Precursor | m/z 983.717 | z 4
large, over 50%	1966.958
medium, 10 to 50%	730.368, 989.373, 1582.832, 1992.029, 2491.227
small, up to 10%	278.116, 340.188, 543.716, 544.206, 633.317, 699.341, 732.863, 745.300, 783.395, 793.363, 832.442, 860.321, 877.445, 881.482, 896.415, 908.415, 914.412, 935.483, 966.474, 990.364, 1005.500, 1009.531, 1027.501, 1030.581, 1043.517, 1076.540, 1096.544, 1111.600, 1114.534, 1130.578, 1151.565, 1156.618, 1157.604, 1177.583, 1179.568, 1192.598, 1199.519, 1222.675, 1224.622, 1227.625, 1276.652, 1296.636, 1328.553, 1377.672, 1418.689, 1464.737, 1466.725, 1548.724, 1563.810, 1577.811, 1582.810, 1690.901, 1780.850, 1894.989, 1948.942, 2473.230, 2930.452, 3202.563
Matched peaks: 340.188 [int. EPI], 633.317 [y6], 730.368 [y7], 732.863 [y14++], 745.300 [b6], 860.321 [b7], 877.445 [y8], 989.373 [b8], 1005.500 [y9], 1076.540 [y10], 1177.583 [y11], 1199.519 [b10], 1276.652 [y12], 1328.553 [b11], 1464.737 [y14], 1577.811 [y15], 1690.901 [y16], 2473.230 [y24-H2O], 2491.227 [y24]
Call: (cam)-VTEDENDEPIEIPSEDDGTVLLSTVTAQFPGAC(cam)GLR 30% / something unlisted 70%

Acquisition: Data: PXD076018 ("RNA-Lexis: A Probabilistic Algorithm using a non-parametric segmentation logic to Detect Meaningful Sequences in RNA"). Sample species: Homo sapiens. The peptides result from digestion with trypsin. The peptides were measured on Orbitrap Exploris 480. The peak lists were processed by MaxQuant, which moves fragments of known charge to their 1+ m/z.